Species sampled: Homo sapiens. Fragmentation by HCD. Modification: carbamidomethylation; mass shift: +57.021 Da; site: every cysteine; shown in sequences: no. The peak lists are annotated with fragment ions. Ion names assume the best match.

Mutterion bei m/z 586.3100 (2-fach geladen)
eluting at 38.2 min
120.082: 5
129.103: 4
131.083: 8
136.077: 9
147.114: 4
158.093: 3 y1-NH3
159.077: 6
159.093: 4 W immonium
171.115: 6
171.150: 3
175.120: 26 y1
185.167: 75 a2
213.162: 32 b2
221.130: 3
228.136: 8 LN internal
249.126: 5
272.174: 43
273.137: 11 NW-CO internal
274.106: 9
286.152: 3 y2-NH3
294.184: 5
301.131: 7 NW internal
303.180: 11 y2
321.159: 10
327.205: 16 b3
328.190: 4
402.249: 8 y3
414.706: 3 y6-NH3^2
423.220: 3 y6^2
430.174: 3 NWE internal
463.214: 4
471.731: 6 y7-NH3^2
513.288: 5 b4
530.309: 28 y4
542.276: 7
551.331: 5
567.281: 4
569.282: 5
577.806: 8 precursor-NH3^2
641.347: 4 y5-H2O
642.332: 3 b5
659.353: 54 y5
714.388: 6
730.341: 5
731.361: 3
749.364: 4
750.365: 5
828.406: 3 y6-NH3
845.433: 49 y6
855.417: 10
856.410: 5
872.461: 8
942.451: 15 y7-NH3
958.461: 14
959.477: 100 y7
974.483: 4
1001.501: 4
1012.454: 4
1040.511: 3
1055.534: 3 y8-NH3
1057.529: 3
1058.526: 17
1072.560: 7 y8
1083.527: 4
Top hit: VLNWEQVQR
Probability: 90%
Also possible: n/a
Modified residues: none; Molecular formula: C52H82N16O15; Precursor error: -7.8 ppm; Intensity explained: 67%; Protein match: Terminal nucleotidyltransferase 5A (TENT5A, Q96IP4); Residues: 65-73; Species: Homo sapiens; Neutral mass: 1170.605 Da